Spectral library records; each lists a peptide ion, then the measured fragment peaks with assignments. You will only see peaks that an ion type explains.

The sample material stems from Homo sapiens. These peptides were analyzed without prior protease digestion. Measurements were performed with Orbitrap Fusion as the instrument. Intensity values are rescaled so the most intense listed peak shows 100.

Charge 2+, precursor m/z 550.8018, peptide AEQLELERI
102.055 [14] (imm(E)); 132.102 [2] (y(1)); 173.092 [29] (a(2)); 201.087 [22] (b(2));
214.155 [5] (internal QL-28); 215.139 [8] (internal LE-28); 225.124 [7] (internal LE-18); 240.098 [8] (internal EQ-18);
242.151 [4] (internal QL); 243.134 [10] (internal LE); 258.109 [4] (internal EQ); 271.176 [4] (y(2)-17);
288.203 [12] (y(2)); 329.146 [15] (b(3)); 353.182 [4] (internal EQL-18); 371.193 [3] (internal EQL);
399.234 [4] (y(3)-18); 400.219 [3] (y(3)-17); 417.246 [29] (y(3)); 441.756 [22] (y(7)-18^2+);
528.279 [7] (internal ELER); 530.330 [41] (y(4)); 641.362 [17] (y(5)-18); 642.352 [3] (y(5)-17);
659.374 [100] (y(5)); 772.457 [83] (y(6)); 882.501 [9] (y(7)-18); 883.492 [30] (y(7)-17);
900.513 [63] (y(7)); 1011.554 [6] (y(8)-18); 1029.560 [1] (y(8))
Estimated confidence: confident, 99%

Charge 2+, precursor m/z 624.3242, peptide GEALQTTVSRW
101.070 [4] (imm(Q)); 102.055 [4] (imm(E)); 159.077 [13] (a(2)); 187.072 [44] (b(2));
240.099 [5] (b(3)-18); 242.151 [4] (internal LQ); 258.109 [52] (b(3)); 343.197 [5] (internal LQT);
448.232 [18] (y(3)); 487.258 [4] (y(8)-17^2+); 547.300 [11] (y(4)); 648.351 [29] (y(5));
749.395 [100] (y(6)); 859.441 [11] (y(7)-18); 860.429 [22] (y(7)-17); 877.455 [95] (y(7));
990.535 [19] (y(8)); 1061.568 [12] (y(9))
Estimated confidence: confident, 99%

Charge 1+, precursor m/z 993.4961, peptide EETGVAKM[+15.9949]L
215.139 [8] (y(2)-64); 258.145 [13] (internal TGV); 259.092 [6] (b(2)); 279.137 [55] (y(2));
329.182 [6] (internal TGVA); 343.235 [29] (y(3)-64); 356.230 [8] (internal GVAK); 387.190 [9] (internal ETGV);
399.151 [67] (b(4)-18); 407.233 [44] (y(3)); 414.272 [31] (y(4)-64); 417.162 [35] (b(4));
478.268 [45] (y(4)); 488.236 [36] (a(5)); 498.220 [33] (b(5)-18); 516.230 [39] (b(5));
559.275 [10] (a(6)); 569.258 [32] (b(6)-18); 587.268 [28] (b(6)); 634.355 [8] (y(6));
671.411 [11] (y(7)-64); 715.365 [13] (b(7)); 735.409 [10] (y(7)); 798.400 [41] (b(8)-64);
862.394 [11] (b(8)); 929.492 [100] (parent-64)
Estimated confidence: confident, 99%

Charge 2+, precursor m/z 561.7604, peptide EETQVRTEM
101.071 [3] (imm(Q)); 102.055 [12] (a(1)); 104.053 [5] (imm(M)); 150.058 [14] (y(1));
212.103 [5] (internal TQ-18); 230.114 [17] (internal TQ); 231.098 [27] (a(2)); 241.082 [14] (b(2)-18);
259.093 [9] (b(2)); 261.090 [5] (y(2)-18); 341.146 [11] (internal ETQ-18); 342.130 [9] (b(3)-18);
359.158 [2] (internal ETQ); 387.199 [2] (internal RTE); 470.189 [5] (b(4)-18); 485.281 [2] (internal TQVR);
486.268 [6] (internal VRTE); 518.242 [2] (y(4)-18); 519.223 [6] (y(4)-17); 536.250 [52] (y(4));
617.310 [4] (y(5)-18); 635.320 [69] (y(5)); 715.375 [10] (a(6)); 725.358 [6] (b(6)-18);
743.370 [5] (b(6)); 745.368 [3] (y(6)-18); 746.351 [27] (y(6)-17); 763.379 [44] (y(6));
826.408 [7] (b(7)-18); 846.416 [3] (y(7)-18); 847.399 [2] (y(7)-17); 864.426 [100] (y(7));
945.466 [3] (a(8)); 955.449 [9] (b(8)-18); 973.460 [2] (b(8)); 993.464 [5] (y(8))
Estimated confidence: confident, 99%

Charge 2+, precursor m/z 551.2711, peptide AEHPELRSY
102.055 [1] (imm(E)); 110.071 [27] (imm(H)); 136.076 [1] (imm(Y)); 173.092 [3] (a(2));
201.087 [1] (b(2)); 227.103 [2] (internal PE); 239.114 [1] (internal EH-28); 249.098 [2] (internal EH-18);
267.109 [3] (internal EH); 269.113 [1] (y(2)); 320.136 [8] (b(3)-18); 338.146 [10] (b(3));
340.188 [1] (internal PEL); 382.701 [5] (y(6)^2+); 442.225 [7] (y(7)-18^2+); 451.231 [9] (y(7)^2+);
496.288 [4] (internal PELR); 538.299 [16] (y(4)); 583.320 [1] (internal PELRS); 649.331 [1] (y(5)-18);
667.342 [6] (y(5)); 746.385 [2] (y(6)-18); 747.370 [4] (y(6)-17); 764.395 [100] (y(6));
901.455 [8] (y(7))
Estimated confidence: confident, 99%